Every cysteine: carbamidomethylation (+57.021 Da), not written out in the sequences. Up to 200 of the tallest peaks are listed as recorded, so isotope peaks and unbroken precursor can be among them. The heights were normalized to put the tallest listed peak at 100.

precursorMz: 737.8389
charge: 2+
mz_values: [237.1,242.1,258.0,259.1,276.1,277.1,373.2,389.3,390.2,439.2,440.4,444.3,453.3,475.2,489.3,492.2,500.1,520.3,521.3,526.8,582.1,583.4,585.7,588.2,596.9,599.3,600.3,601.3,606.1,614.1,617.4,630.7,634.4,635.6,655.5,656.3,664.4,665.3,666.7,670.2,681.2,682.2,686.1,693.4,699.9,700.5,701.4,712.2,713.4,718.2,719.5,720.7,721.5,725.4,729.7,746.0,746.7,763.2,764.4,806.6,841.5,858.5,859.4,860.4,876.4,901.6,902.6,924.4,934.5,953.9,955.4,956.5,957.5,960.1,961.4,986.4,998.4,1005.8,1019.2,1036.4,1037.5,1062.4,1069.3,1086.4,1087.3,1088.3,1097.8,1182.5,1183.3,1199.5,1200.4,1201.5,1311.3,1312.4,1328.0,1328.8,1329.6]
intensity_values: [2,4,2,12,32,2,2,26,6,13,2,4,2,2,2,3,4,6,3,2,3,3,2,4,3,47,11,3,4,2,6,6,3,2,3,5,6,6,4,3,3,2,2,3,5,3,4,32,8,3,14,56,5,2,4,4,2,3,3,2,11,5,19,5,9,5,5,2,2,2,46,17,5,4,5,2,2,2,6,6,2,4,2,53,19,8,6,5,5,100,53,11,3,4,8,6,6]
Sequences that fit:
1) FQLMNEICYEK (99%)
PTMs: only the fixed ones; Elemental formula: C65H99N15O20S2; Mass error: +0.0 ppm; Bonds covered: 7 of 10; Source protein: RNA helicase (OsJ_05035, B9F1R2); Residues: 797-807; Neutral mass: 1473.663 Da
Peaks accounted for:
  439.2 y3
  599.3 y4
  712.2 y5
  841.5 y6
  955.4 y7
  1086.4 y8
  1199.5 y9
  389.3 b3
  520.3 b4
  634.4 b5
  763.2 b6
  876.4 b7
  1036.4 b8
  617.4 b5-NH3
  858.5 b7-H2O
  859.4 b7-NH3
  492.2 a4
  259.1 b2-NH3 or y2-NH3
  276.1 y2 or b2
  390.2 b3 isotope
  440.4 y3 isotope
  600.3 y4 isotope
  713.4 y5 isotope
  860.4 b7-NH3 isotope
  956.5 y7 isotope
  1037.5 b8 isotope
  1087.3 y8 isotope
  1200.4 y9 isotope

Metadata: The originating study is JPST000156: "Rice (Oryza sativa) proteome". In terms of species, the sample is from Oryza sativa. Recorded for this sample: material: undifferentiated cultured cells; extract: tryptic digest. The sample was digested using trypsin. Data acquired on LTQ Orbitrap. Expect fragment mass errors of up to 0.5 m/z.